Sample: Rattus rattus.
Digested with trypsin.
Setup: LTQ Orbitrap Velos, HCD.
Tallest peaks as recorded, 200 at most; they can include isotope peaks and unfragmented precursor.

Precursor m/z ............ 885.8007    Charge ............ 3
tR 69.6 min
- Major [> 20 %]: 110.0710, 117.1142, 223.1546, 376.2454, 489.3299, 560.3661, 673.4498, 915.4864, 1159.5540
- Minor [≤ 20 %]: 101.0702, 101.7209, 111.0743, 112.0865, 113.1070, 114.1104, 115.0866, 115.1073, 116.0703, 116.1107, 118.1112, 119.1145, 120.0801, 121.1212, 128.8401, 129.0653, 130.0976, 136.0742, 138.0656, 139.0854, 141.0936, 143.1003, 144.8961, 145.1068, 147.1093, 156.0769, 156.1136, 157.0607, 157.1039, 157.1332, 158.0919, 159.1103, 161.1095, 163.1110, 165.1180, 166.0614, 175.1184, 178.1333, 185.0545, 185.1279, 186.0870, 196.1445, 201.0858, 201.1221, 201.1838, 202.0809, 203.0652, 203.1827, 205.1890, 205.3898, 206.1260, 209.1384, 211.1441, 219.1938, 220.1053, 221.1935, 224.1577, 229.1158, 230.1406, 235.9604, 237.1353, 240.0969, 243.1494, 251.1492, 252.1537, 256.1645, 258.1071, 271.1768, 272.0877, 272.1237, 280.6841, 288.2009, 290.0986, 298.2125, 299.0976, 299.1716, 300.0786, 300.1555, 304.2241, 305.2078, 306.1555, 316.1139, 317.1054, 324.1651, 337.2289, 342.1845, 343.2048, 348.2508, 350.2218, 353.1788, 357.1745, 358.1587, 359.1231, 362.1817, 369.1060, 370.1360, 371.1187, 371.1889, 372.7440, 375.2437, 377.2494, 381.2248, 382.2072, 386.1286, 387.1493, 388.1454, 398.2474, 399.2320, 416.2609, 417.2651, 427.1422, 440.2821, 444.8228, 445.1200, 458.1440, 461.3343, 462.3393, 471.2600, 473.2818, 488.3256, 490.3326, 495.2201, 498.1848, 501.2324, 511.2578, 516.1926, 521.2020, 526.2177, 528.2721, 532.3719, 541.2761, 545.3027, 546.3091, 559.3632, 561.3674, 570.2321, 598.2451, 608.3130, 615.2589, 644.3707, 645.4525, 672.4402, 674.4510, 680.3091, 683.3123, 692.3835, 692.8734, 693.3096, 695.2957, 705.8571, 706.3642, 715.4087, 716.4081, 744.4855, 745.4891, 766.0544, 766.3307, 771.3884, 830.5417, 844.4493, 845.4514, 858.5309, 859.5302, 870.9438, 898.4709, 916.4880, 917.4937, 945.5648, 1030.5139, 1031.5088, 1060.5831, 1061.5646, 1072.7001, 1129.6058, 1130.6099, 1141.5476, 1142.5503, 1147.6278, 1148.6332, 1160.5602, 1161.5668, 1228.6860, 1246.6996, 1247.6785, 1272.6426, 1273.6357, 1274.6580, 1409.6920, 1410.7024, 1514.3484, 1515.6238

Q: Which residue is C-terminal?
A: R (arginine).

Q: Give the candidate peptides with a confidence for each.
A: (+304.21)-ALALANSDSVHIEDAEAVEQLR, probability 0.99

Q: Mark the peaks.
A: 101.0702 (imm(Q)), 110.0710 (imm(H)), 111.0743 (imm(H) isotope), 112.0865 (imm(R-NH3)), 113.1070 (reporter), 114.1104 (reporter), 115.1073 (reporter), 116.1107 (reporter), 117.1142 (reporter), 118.1112 (reporter), 119.1145 (reporter), 121.1212 (reporter), 157.1332 (internal LA-CO), 158.0919 (y1-NH3), 175.1184 (y1), 185.0545 (internal SD-H2O), 185.1279 (internal LA), 186.0870 (internal AN), 201.0858 (internal AE), 201.1221 (internal VE-CO), 202.0809 (internal NS), 203.0652 (internal SD), 209.1384 (internal VH-CO), 223.1546 (internal HI-CO), 224.1577 (internal HI-CO isotope), 229.1158 (internal VE), 237.1353 (internal VH), 240.0969 (internal EQ-H2O), 251.1492 (internal HI), 252.1537 (internal HI isotope), 256.1645 (internal ALA), 258.1071 (internal EQ), 271.1768 (y2-NH3), 272.0877 (internal SDS-H2O), 272.1237 (internal AEA), 288.2009 (y2), 290.0986 (internal SDS), 298.2125 (internal LAL), 299.0976 (internal NSD-H2O), 299.1716 (internal LAN), 300.1555 (internal EAV), 305.2078 (whole tag), 306.1555 (internal SVH-H2O), 316.1139 (internal EDA), 317.1054 (internal NSD), 324.1651 (internal SVH), 348.2508 (a1), 350.2218 (internal VHI), 353.1788 (internal EQL-H2O), 357.1745 (internal VEQ), 358.1587 (internal IED), 371.1889 (internal EQL), 376.2454 (b1), 377.2494 (b1 isotope), 387.1493 (internal DAEA), 388.1454 (internal ANSD), 398.2474 (y3-H2O), 399.2320 (y3-NH3), 416.2609 (y3), 417.2651 (y3 isotope), 461.3343 (a2), 462.3393 (a2 isotope), 489.3299 (b2), 490.3326 (b2 isotope), 495.2201 (internal HIED), 528.2721 (y4-NH3), 532.3719 (a3), 545.3027 (y4), 546.3091 (y4 isotope), 560.3661 (b3), 561.3674 (b3 isotope), 644.3707 (y5), 645.4525 (a4), 673.4498 (b4), 674.4510 (b4 isotope), 692.3835 (b11^2+), 692.8734 (b11^2+ isotope), 715.4087 (y6), 716.4081 (y6 isotope), 744.4855 (b5), 745.4891 (b5 isotope), 830.5417 (a6), 844.4493 (y7), 845.4514 (y7 isotope), 858.5309 (b6), 859.5302 (b6 isotope), 870.9438 (b14^2+), 898.4709 (y8-NH3), 915.4864 (y8), 916.4880 (y8 isotope), 917.4937 (y8 2nd isotope), 945.5648 (b7), 1030.5139 (y9), 1031.5088 (y9 isotope), 1060.5831 (b8), 1129.6058 (b9-H2O), 1130.6099 (b9-H2O isotope), 1141.5476 (y10-H2O), 1142.5503 (y10-H2O isotope), 1147.6278 (b9), 1148.6332 (b9 isotope), 1159.5540 (y10), 1160.5602 (y10 isotope), 1161.5668 (y10 2nd isotope), 1228.6860 (b10-H2O), 1246.6996 (b10), 1272.6426 (y11), 1273.6357 (y11 isotope), 1274.6580 (y11 2nd isotope), 1409.6920 (y12), 1410.7024 (y12 isotope)